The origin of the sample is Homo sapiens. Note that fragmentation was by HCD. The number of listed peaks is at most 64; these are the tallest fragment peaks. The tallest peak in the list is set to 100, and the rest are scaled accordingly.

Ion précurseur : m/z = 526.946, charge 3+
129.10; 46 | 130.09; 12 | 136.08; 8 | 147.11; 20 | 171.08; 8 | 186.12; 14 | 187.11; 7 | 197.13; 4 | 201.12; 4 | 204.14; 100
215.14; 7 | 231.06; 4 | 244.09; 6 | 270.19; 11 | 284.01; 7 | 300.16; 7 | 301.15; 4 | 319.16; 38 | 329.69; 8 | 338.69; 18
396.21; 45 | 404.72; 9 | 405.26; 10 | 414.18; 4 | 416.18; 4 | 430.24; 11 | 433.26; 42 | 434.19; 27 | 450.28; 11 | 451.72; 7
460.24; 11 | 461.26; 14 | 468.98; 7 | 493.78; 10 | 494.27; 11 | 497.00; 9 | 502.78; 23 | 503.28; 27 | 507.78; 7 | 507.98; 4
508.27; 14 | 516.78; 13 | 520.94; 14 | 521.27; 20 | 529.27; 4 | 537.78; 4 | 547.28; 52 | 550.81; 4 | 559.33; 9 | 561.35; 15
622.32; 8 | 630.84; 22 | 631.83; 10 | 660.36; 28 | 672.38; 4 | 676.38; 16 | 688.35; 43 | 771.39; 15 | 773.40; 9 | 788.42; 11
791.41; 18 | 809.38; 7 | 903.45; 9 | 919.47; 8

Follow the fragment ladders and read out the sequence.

Taking the precursor at m/z 526.946 with its charge of 3+, we get a neutral mass of 1577.816 Da.

The y-ion series, read from the C-terminus, with a start of 19.018 (water plus a proton):
y1 147.11: +128.09 = K
y2 204.14: +57.03 = G
y3 319.16: +115.02 = D
y4 434.19: +115.03 = D
y5 547.28: +113.09 = L/I
y6 660.36: +113.08 = L/I
y7 788.42: +128.06 = Q
y8 903.45: +115.03 = D
The whole peptide (MH+) lies 675.37 above the last y ion, matching residues not identified by this step

b ions, from the N-terminus, starting at a proton (1.007):
b2 270.19: +269.18 = possibly L/I + R
b3 433.26: +163.07 = Y
b4 561.35: +128.09 = K
b5 676.38: +115.03 = D
b6 791.41: +115.03 = D
b7 919.47: +128.06 = Q

The steps fix {269.18}YKDDQLLDDGK, where a mass stands for residues that they leave open. L = Leu or Ile.

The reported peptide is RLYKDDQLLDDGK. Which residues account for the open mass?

The gap of 269.18 is RL, calculated 269.185.
The whole peptide comes to 1577.805 Da, against 1577.816 measured.

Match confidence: firm, 99%
Interpreted peaks:
204.14,y2
547.28,y5
129.10,y1-H2O
396.21,b6++
688.35,b11++
433.26,b3
319.16,y3
660.36,y6
434.19,y4
630.84,b10++
147.11,y1
521.27,prec-NH3+++
338.69,b5++
791.41,b6
676.38,b5
561.35,b4
771.39,y7-NH3
186.12,y2-H2O
508.27,b8-NH3++
520.94,prec-H2O+++
516.78,b8++
130.09,y1-NH3
460.24,b7++
788.42,y7
270.19,b2
405.26,a3
903.45,y8
773.40,b6-H2O
919.47,b7
622.32,b10-NH3++
329.69,b5-H2O++
136.08,imm Y
451.72,b7-NH3++
507.78,b8-H2O++
187.11,y2-NH3
244.09,internal DQ
301.15,y3-H2O
416.18,y4-H2O
529.27,y5-H2O
231.06,internal DD